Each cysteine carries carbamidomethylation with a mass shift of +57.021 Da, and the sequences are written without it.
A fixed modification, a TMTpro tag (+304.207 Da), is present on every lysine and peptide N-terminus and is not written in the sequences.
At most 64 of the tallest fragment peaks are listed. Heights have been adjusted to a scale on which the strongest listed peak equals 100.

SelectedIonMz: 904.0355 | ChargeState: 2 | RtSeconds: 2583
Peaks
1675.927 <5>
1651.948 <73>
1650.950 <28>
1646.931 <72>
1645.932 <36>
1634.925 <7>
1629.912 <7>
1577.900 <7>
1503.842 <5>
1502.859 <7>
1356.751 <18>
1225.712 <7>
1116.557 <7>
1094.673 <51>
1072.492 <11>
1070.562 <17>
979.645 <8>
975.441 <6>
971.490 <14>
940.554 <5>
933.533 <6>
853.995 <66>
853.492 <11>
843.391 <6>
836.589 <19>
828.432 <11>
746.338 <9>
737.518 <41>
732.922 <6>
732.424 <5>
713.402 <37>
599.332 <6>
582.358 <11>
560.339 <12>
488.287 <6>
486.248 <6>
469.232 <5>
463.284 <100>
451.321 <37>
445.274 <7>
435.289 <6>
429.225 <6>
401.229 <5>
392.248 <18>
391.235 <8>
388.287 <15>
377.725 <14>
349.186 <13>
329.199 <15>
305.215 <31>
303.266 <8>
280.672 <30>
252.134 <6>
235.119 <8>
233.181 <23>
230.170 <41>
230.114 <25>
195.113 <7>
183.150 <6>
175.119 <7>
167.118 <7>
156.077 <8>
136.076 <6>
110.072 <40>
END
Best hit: KVE(+14.02)DMMK
Match probability: 90%
PTMs: methylation on E3; Theoretical neutral mass: 1806.0565 Da; Mass error: -0.0 ppm; Explained intensity: 27%; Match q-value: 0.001; Precursor neutral mass: 1806.056 Da; Order not shown by the fragments: none
Annotated peaks: y1 451.321; y2 582.358; y3 713.402; y4 828.432; y5 971.490; y5++ 486.248; y6 1070.562; b1 737.518; b2 836.589; b3 979.645; b4 1094.673; b5 1225.712; b6 1356.751; cleaved tag 305.215

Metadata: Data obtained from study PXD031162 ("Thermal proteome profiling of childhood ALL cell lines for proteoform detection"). Sampled organism(s): Homo sapiens. The sample: material: cells; health: childhood B cell precursor acute lymphoblastic leukemia; extract: soluble protein after heat treatment; fraction: 55. Enzyme used for proteolysis: trypsin. Tandem mass spectra were obtained on Q Exactive HF by means of HCD fragmentation.